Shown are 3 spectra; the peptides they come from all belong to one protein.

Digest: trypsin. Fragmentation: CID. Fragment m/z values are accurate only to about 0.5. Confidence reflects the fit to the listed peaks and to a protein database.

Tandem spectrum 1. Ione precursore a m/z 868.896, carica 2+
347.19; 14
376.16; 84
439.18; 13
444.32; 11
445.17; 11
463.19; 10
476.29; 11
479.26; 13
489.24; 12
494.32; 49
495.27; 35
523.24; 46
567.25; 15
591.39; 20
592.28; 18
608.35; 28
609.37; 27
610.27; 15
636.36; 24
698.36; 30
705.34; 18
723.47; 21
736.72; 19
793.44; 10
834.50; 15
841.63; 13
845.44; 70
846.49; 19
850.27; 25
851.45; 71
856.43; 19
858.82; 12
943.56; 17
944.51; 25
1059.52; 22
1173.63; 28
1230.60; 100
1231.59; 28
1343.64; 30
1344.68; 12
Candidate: YTEIGNDVFMQYEK
Confidence: 99%
Fragment annotation:
ion	m/z
b3-H2O	376.16
y3	439.18
a4	479.26
b4-H2O	489.24
y4	567.25
y5	698.36
b7	793.44
y6	845.44
y6 iso1	846.49
y7	944.51
y8	1059.52
y9	1173.63
y10	1230.60
y10 iso1	1231.59
y11	1343.64
y11 iso1	1344.68

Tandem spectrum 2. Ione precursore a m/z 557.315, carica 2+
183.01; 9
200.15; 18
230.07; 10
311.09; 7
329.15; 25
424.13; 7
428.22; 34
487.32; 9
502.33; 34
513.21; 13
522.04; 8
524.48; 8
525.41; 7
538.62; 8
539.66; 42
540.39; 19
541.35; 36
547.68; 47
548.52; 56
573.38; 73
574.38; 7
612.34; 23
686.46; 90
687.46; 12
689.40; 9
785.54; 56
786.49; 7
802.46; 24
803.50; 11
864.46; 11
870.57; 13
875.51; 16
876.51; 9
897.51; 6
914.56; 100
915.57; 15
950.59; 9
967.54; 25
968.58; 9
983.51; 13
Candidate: AQEVLANQIK
Confidence: 99%
Fragment annotation:
ion	m/z
b2-NH3	183.01
b2	200.15
b3-H2O	311.09
b3	329.15
b4	428.22
y4	502.33
y9 2+	522.04
b5-NH3	524.48
b5	541.35
p-H2O 2+	548.52
y5	573.38
y5 iso1	574.38
b6	612.34
y6	686.46
y6 iso1	687.46
y7	785.54
y7 iso1	786.49
y8-NH3	897.51
y8	914.56
y8 iso1	915.57
b9-NH3	950.59
b9	967.54
b9 iso1	968.58

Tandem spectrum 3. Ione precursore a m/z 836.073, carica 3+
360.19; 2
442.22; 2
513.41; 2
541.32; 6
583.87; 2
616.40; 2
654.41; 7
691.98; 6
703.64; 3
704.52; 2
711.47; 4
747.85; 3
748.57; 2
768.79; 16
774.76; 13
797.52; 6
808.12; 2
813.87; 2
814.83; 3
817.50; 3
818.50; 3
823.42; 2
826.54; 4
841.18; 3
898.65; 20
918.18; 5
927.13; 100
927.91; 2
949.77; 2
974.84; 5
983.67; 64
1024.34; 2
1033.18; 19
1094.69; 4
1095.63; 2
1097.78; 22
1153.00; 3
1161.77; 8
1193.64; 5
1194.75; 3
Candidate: ALQEVLGDSVEQAGSYQDPDKTR
Confidence: 99%
Fragment annotation:
ion	m/z
b4	442.22
b5	541.32
y10 2+	583.87
y5	616.40
b6	654.41
b7	711.47
y13 2+	747.85
y21-H2O 3+	768.79
y21 3+	774.76
y14 2+	797.52
b8	826.54
y15 2+	841.18
y16 2+	898.65
y17 2+	927.13
y18 2+	983.67
y19 2+	1033.18
y20 2+	1097.78
y21 2+	1161.77

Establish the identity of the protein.
Alanine--tRNA ligase (alaS, A0A1M5ZIY5, Butyrivibrio fibrisolvens).

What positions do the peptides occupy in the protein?
YTEIGNDVFMQYEK (198-211), ALQEVLGDSVEQAGSYQDPDKTR (580-602), AQEVLANQIK (875-884).

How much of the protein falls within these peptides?
The covered part amounts to 47 of 884 residues (5%).